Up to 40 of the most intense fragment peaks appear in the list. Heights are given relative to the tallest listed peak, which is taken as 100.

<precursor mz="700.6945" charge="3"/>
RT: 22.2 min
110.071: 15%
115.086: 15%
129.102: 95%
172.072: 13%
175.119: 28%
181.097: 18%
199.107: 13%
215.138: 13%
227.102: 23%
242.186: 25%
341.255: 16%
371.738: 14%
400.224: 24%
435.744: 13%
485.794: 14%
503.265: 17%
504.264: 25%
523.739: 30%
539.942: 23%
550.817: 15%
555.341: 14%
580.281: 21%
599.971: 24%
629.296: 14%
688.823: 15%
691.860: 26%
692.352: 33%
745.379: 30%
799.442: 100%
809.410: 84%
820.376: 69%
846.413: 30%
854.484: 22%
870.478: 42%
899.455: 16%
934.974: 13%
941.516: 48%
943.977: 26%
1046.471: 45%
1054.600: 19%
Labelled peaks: {"y7": 799.442, "y7^2+": 400.224, "y8 +A": 870.478, "y8^2+": 435.744, "y9 +A": 941.516, "y10 +L": 1054.600, "b7": 820.376, "b9 +PE": 1046.471, "b9^2+": 523.739, "b10^2+ +L": 580.281, "y1-H2O": 129.102, "a2": 115.086}
Candidates, best first: {"AAFDRMQPELAAPVRDGQK": 0.90}
Chemical formula: C90H146N28O28S
Monoisotopic mass: 2099.0582 Da
Bond coverage: 5 of 18
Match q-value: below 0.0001
Source protein: Efflux transporter, RND family, MFP subunit (Amuc_0102, B2ULQ3)
Position in protein: 349-367
Taxon: Akkermansia muciniphila
Neutral mass: 2099.062 Da

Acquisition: The sample analysed here came from Akkermansia muciniphila ATCC BAA-835. The sample: strain: MucT (ATCC BAA-835); material: cells; medium: basal medium; treatment: vehicle control; time: 21 h. Protease for the digest: trypsin. For these measurements the instrument was Orbitrap Exploris 480 and fragmentation was done by HCD.